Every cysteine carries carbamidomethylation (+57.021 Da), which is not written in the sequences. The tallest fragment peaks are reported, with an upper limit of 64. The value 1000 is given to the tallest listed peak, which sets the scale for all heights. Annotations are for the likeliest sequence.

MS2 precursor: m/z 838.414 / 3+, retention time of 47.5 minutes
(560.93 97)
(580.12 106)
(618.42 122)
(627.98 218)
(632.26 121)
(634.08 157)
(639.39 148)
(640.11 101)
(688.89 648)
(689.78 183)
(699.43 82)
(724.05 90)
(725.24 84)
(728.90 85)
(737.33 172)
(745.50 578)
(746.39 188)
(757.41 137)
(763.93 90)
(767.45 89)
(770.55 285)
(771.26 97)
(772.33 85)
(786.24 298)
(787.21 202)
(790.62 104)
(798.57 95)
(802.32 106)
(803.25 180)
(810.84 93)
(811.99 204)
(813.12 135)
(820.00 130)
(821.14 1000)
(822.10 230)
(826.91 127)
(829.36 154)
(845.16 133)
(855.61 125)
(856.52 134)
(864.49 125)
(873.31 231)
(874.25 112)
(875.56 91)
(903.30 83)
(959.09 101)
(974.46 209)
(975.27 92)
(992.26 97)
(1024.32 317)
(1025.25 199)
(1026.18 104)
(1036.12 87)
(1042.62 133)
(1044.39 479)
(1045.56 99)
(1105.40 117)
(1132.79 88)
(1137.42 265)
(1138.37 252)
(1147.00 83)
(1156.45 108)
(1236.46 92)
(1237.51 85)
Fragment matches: 639.39 (b12++), 688.89 (b13++), 745.50 (y15++), 786.24 (y8), 821.14 (b15++), 864.49 (b16++), 873.31 (y9), 874.25 (y9 isotope), 974.46 (y10), 975.27 (y10 isotope), 1024.32 (b9), 1025.25 (b9 isotope), 1137.42 (y11), 1236.46 (y12), 1237.51 (y12 isotope)
Candidate: HGHVDYDTVPGVVYTSPEVASVGK
Certainty: 90%
Modifications: none
Matched intensity: 40%
Observed mass: 2512.220 Da
Order not shown by the fragments: H1-V9, P10-V12, P17-K24

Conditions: The protease here was trypsin. The spectra were recorded with CID fragmentation. Fragment masses are of low resolution, good to about 0.5 m/z.